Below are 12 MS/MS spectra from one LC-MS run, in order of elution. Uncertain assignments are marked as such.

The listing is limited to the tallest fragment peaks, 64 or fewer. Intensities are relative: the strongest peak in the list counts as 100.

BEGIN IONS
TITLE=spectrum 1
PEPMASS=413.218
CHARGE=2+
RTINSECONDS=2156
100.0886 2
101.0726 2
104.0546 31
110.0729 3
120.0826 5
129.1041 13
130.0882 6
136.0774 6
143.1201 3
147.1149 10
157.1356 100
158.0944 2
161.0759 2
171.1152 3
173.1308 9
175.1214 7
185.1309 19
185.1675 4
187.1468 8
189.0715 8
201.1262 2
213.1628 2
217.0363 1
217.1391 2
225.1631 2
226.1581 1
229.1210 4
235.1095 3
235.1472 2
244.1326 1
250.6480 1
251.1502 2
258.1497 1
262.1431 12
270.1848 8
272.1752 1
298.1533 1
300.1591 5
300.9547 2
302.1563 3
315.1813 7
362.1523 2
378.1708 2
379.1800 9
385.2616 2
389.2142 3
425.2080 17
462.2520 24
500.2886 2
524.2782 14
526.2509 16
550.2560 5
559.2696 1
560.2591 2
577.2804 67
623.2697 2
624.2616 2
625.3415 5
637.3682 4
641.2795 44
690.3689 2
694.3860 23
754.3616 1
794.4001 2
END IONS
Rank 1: MGIVYDK, 0.99
Peak labels: {"147.11": "y1", "262.14": "y2", "425.21": "y3", "524.28": "y4", "637.37": "y5", "694.39": "y6", "189.07": "b2", "302.16": "b3", "129.10": "y1-18", "130.09": "y1-17", "244.13": "y2-18", "161.08": "a2", "270.18": "internal GIV", "378.17": "internal VYD", "104.05": "immonium M", "136.08": "immonium Y"}
Likely also present: AIDFGM(+15.99)R, 2+, precursor 413.21. Ions: y1 175.12, b2 185.13, b3 300.16, y3 379.18, y4 526.25, y5 641.28, y6 754.36

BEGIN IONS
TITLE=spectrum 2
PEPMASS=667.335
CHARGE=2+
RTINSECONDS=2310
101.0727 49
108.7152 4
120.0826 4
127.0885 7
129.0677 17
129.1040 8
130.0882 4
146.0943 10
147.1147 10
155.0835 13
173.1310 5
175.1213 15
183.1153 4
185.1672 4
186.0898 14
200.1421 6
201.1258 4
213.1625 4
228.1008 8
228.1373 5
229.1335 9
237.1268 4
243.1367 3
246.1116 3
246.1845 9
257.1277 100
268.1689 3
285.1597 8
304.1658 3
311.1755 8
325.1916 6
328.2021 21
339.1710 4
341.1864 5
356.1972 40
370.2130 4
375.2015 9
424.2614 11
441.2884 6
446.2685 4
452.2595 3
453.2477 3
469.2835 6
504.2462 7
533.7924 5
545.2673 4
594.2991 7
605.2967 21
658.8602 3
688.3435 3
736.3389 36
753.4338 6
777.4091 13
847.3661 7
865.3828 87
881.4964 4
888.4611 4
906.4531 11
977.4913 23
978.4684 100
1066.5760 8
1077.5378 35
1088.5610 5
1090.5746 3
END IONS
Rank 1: AGQVIEMTEAER, 0.99
Peak labels: {"175.12": "y1", "304.17": "y2", "375.20": "y3", "504.25": "y4", "605.30": "y5", "736.34": "y6", "865.38": "y7", "978.47": "y8", "1077.54": "y9", "129.07": "b2", "257.13": "b3", "356.20": "b4", "469.28": "b5", "847.37": "y7-18", "594.30": "y10-18(2+)", "339.17": "b4-17", "452.26": "b5-17", "101.07": "a2", "229.13": "a3", "328.20": "a4", "441.29": "a5", "185.17": "internal VI-28", "186.09": "internal GQ", "200.14": "internal QV-28", "213.16": "internal VI", "228.14": "internal QV", "243.14": "internal IE", "285.16": "internal GQV"}

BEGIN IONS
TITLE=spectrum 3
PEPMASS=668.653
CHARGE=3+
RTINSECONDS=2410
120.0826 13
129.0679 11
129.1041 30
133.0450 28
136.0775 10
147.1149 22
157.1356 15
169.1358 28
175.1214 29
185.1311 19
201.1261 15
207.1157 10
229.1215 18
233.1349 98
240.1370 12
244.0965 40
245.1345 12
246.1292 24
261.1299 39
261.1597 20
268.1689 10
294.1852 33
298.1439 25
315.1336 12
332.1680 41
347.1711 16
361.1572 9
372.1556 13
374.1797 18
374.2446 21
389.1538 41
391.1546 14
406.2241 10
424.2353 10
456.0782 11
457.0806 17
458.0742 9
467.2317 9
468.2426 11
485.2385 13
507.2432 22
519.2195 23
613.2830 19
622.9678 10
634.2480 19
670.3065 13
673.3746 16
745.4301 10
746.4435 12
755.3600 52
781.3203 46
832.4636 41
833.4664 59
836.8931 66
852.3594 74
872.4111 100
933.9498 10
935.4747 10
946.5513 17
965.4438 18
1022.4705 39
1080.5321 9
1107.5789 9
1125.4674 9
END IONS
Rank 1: M(+15.99)IAYGLNPDTTYSDRDR, 0.90
Peak labels: {"175.12": "y1", "507.24": "y8(2+)", "613.28": "y10(2+)", "670.31": "y11(2+)", "755.36": "y13(2+)", "836.89": "y14(2+)", "872.41": "y15(2+)", "261.13": "b2", "332.17": "b3", "268.17": "b3-64", "233.13": "a2", "136.08": "immonium Y"}
Likely also present: GADAGLAFDGDGDR, 2+, precursor 668.80. Ions: b2 129.07, b3 244.10, b4 315.13, y3 347.17, b5 372.16, b6 485.24, y5 519.22, y6 634.25, y7 781.32, y8 852.36, y9 965.44, y10 1022.47

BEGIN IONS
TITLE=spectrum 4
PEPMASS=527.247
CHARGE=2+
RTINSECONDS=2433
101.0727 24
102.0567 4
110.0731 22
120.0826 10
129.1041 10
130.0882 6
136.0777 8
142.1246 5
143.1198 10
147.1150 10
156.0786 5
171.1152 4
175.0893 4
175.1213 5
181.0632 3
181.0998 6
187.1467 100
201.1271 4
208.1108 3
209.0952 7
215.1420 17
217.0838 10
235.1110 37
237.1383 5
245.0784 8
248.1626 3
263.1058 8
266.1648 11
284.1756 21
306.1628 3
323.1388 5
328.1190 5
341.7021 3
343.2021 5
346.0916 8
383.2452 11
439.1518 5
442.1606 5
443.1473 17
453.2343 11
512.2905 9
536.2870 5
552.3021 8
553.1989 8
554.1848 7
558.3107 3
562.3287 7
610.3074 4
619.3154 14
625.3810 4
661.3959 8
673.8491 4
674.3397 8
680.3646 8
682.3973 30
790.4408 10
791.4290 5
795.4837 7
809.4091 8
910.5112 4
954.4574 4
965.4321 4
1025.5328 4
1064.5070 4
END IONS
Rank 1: DEEQVFMR, 0.90
Peak labels: {"175.12": "y1", "306.16": "y2", "453.23": "y3", "552.30": "y4", "680.36": "y5", "809.41": "y6", "245.08": "b2", "217.08": "a2", "101.07": "immonium Q", "102.06": "immonium E", "120.08": "immonium F"}

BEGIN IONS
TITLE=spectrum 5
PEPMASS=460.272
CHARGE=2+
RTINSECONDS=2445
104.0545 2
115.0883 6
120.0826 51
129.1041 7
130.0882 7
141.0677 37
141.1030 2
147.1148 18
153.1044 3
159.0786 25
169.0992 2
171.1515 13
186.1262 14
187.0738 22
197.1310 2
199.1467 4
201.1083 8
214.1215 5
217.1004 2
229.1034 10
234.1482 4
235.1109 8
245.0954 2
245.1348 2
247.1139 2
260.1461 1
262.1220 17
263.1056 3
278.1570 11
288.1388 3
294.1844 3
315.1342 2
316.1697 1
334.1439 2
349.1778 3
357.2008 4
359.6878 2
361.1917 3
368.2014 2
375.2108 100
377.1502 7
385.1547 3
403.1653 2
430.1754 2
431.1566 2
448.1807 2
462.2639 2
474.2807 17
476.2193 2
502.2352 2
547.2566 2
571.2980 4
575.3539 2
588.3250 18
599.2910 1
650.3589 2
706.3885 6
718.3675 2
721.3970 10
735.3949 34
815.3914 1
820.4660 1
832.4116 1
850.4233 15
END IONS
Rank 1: VVAGGEIFK, 0.98
Peak labels: {"147.11": "y1", "294.18": "y2", "650.36": "y6", "721.40": "y7", "820.47": "y8", "199.15": "b2", "129.10": "y1-18", "130.09": "y1-17", "260.15": "y4-17(2+)", "171.15": "a2", "315.13": "internal AGGE", "120.08": "immonium F"}
Likely also present: ADFNVPMK, 2+, precursor 461.23. Ions: b2 187.07, y2 278.16, b3 334.14, y3 375.21, y4 474.28, b5 547.26, y5 588.33, y6 735.39, y7 850.42

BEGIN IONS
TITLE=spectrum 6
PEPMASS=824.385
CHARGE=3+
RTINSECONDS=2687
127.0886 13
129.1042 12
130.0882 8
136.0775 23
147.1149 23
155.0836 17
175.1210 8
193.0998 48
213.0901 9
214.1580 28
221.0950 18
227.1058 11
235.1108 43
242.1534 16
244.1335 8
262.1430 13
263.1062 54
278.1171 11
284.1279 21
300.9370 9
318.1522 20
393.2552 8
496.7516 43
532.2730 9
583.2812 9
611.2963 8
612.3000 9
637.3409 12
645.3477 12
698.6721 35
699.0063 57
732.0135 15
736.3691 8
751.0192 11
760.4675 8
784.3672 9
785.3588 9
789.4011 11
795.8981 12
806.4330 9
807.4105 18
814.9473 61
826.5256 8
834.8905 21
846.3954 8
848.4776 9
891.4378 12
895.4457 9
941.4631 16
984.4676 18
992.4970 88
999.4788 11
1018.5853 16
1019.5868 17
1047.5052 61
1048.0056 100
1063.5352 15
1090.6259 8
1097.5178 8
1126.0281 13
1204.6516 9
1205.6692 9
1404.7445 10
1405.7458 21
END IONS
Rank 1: GYGPEGEITSTDSNAPSYHDFVK, 0.99
Peak labels: {"147.11": "y1", "393.26": "y3", "645.35": "y5", "895.45": "y7", "992.50": "y8", "496.75": "y8(2+)", "1063.54": "y9", "532.27": "y9(2+)", "784.37": "y14(2+)", "834.89": "y15(2+)", "891.44": "y16(2+)", "984.47": "y18(2+)", "1097.52": "y20(2+)", "732.01": "y20(3+)", "1126.03": "y21(2+)", "751.02": "y21(3+)", "221.10": "b2", "278.12": "b3", "129.10": "y1-18", "130.09": "y1-17", "785.36": "b8-18", "193.10": "a2", "284.13": "internal GPE", "318.15": "internal YGP", "136.08": "immonium Y"}

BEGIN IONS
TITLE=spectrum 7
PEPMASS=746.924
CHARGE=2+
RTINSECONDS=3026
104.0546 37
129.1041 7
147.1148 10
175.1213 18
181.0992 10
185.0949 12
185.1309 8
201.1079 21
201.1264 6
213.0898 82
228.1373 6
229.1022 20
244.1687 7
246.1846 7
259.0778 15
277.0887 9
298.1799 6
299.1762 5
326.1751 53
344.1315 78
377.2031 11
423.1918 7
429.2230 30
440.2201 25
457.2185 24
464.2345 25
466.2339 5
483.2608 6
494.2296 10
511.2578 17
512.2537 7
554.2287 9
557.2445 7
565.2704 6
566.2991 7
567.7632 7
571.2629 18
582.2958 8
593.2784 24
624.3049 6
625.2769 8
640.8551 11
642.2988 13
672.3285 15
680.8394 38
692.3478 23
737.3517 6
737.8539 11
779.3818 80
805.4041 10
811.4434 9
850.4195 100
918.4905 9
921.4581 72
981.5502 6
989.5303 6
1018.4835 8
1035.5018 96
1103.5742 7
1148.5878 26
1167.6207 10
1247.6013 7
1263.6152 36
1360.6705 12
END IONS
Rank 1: LALEAGEMHLLAPK, 0.45
Peak labels: {"147.11": "y1", "244.17": "y2", "185.13": "b2", "298.18": "y3-17", "104.05": "immonium M"}

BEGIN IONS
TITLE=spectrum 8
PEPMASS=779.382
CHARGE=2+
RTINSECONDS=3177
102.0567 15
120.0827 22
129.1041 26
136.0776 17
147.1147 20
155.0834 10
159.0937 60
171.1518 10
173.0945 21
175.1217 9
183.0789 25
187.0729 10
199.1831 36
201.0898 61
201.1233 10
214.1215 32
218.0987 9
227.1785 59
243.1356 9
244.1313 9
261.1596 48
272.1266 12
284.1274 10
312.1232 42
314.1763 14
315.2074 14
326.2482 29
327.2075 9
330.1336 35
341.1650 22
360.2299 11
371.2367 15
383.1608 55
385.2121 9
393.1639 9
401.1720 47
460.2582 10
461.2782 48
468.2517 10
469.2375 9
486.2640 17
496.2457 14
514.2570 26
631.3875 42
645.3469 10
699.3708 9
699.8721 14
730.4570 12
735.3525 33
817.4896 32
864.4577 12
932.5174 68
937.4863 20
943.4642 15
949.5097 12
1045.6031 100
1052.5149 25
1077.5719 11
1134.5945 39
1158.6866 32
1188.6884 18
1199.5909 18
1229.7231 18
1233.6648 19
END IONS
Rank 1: ATWFDGVSAYAQGGK, 0.99
Peak labels: {"147.11": "y1", "261.16": "y3", "460.26": "y5", "937.49": "y10", "1052.51": "y11", "1199.59": "y12", "173.09": "b2", "129.10": "y1-18", "244.13": "y3-17", "735.35": "y14-17(2+)", "155.08": "b2-18", "341.17": "b3-18", "272.13": "internal DGV", "120.08": "immonium F", "136.08": "immonium Y", "159.09": "immonium W"}
Likely also present: EAEAILDSVGITVNK, 2+, precursor 779.93. Ions: b2 201.09, b3 330.13, y3 360.23, b4 401.17, y4 461.28, b5 514.26, y6 631.39, y7 730.46, y8 817.49, y9 932.52, y10 1045.60, y11 1158.69, y12 1229.72

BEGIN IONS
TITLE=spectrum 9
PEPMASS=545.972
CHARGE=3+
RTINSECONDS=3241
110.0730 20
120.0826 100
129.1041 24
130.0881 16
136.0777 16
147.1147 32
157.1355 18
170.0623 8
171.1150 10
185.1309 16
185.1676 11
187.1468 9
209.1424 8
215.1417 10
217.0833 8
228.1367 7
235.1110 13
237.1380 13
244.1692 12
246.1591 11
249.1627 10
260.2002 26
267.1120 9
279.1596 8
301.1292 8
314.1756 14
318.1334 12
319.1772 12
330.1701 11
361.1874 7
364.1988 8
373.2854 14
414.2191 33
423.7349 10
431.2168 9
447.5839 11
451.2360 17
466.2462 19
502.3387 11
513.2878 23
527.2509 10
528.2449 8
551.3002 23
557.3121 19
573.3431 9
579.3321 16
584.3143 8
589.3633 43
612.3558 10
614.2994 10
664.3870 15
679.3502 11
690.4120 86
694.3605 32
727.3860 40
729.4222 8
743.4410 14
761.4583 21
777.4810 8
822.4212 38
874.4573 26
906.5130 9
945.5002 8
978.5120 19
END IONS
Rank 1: LYHVVDFATSEILK as its M+1 isotope, 0.90
Peak labels: {"147.11": "y1", "260.20": "y2", "373.29": "y3", "187.15": "y3(2+)", "589.36": "y5", "690.41": "y6", "414.22": "b3", "513.29": "b4", "612.36": "b5", "727.39": "b6", "364.20": "b6(2+)", "874.46": "b7", "945.50": "b8", "129.10": "y1-18", "130.09": "y1-17", "743.44": "y7-18", "679.35": "b12-18(2+)", "249.16": "a2", "209.14": "internal HV-28", "217.08": "internal SE", "237.14": "internal HV", "314.18": "internal VVD", "318.13": "internal TSE", "330.17": "internal SEI", "431.22": "internal TSEI", "451.24": "internal HVVD", "110.07": "immonium H", "120.08": "immonium F", "136.08": "immonium Y"}

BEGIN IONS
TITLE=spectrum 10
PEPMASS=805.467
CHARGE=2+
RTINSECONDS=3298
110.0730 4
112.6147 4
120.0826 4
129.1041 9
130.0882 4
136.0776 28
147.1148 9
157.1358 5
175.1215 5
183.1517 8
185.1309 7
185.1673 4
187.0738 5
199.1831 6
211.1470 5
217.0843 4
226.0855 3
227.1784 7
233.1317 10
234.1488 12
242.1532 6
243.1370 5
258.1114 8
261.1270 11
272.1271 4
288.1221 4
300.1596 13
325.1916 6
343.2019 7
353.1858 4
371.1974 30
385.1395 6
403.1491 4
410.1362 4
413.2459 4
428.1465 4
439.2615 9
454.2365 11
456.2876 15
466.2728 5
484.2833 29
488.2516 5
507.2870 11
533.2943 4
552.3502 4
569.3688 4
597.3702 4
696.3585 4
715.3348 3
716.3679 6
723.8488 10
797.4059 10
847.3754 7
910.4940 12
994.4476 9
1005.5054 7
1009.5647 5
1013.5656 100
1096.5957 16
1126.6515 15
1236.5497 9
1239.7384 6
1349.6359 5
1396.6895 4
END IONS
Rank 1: IAGELLPTVFHVASR, 0.90
Peak labels: {"175.12": "y1", "1013.57": "y9", "507.29": "y9(2+)", "1126.65": "y10", "1239.74": "y11", "185.13": "b2", "242.15": "b3", "371.20": "b4", "484.28": "b5", "597.37": "b6", "353.19": "b4-18", "466.27": "b5-18", "157.14": "a2", "343.20": "a4", "456.29": "a5", "258.11": "internal AGE", "300.16": "internal GEL", "413.25": "internal GELL", "110.07": "immonium H", "120.08": "immonium F"}
Likely also present: EGTDISVITYGAMVR, 2+, precursor 806.42. Ions: b2 187.07, b3 288.12, b4 403.15, y5 533.29, y6 696.36, y7 797.41, y8 910.49, y9 1009.56, y10 1096.60

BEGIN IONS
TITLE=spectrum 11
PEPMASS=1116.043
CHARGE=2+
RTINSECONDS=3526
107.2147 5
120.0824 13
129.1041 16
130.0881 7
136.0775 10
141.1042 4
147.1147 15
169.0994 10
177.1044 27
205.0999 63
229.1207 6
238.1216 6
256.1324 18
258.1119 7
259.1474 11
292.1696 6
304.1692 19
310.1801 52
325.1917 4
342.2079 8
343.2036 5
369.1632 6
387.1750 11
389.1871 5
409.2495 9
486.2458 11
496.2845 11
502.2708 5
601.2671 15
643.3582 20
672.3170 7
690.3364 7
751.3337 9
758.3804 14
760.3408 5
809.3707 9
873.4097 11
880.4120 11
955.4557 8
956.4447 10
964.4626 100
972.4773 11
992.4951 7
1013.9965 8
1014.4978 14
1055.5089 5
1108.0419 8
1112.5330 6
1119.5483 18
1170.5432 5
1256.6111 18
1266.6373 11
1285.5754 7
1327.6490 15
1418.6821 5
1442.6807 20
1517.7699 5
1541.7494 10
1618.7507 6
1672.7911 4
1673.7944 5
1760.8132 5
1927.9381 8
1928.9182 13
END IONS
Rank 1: GFVPASMVDAHFVDDFSVYK, 0.99
Peak labels: {"147.11": "y1", "310.18": "y2", "409.25": "y3", "496.28": "y4", "643.36": "y5", "758.38": "y6", "873.41": "y7", "972.48": "y8", "1119.55": "y9", "1256.61": "y10", "1327.65": "y11", "1442.68": "y12", "1541.75": "y13", "1672.79": "y14", "880.41": "y15(2+)", "964.46": "y17(2+)", "1014.00": "y18(2+)", "205.10": "b2", "304.17": "b3", "690.34": "b7", "1112.53": "b11", "129.10": "y1-18", "130.09": "y1-17", "292.17": "y2-18", "955.46": "y8-17", "177.10": "a2", "141.10": "internal PA-28", "169.10": "internal PA", "238.12": "internal PAS-18", "256.13": "internal PAS", "387.18": "internal PASM", "389.19": "internal ASMV", "486.25": "internal PASMV", "120.08": "immonium F", "136.08": "immonium Y", "1014.50": "y18(2+) iso1", "1673.79": "y14 iso1"}

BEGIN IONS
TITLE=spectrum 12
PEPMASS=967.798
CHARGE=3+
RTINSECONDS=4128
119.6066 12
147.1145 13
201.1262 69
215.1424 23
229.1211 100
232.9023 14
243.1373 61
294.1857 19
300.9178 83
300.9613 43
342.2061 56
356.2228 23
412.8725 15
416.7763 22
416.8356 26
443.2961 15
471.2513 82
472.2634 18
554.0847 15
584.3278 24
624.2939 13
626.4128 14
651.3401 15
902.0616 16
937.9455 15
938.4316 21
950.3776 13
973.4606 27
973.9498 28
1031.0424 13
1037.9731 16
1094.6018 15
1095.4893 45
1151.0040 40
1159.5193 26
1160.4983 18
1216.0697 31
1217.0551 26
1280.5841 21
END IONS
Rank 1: DIIELQDEANDASDFMESVKEDIFK, 0.90
Peak labels: {"147.11": "y1", "294.19": "y2", "651.34": "y5", "1094.60": "y9", "937.95": "y16(2+)", "973.46": "y17(2+)", "1037.97": "y18(2+)", "1095.49": "y19(2+)", "1159.52": "y20(2+)", "1216.07": "y21(2+)", "1280.58": "y22(2+)", "229.12": "b2", "342.21": "b3", "471.25": "b4", "584.33": "b5", "1151.00": "y20-17(2+)", "201.13": "a2", "215.14": "internal IE-28", "243.14": "internal IE", "356.22": "internal IIE"}

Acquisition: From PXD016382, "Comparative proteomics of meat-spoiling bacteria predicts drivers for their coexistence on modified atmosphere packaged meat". Conditions of this sample: material: bacterial cells; medium: meat simulation medium; time: exponential growth phase. Proteolytic enzyme: trypsin. The fragmentation method was HCD, and the measurements were made on Q Exactive HF-X.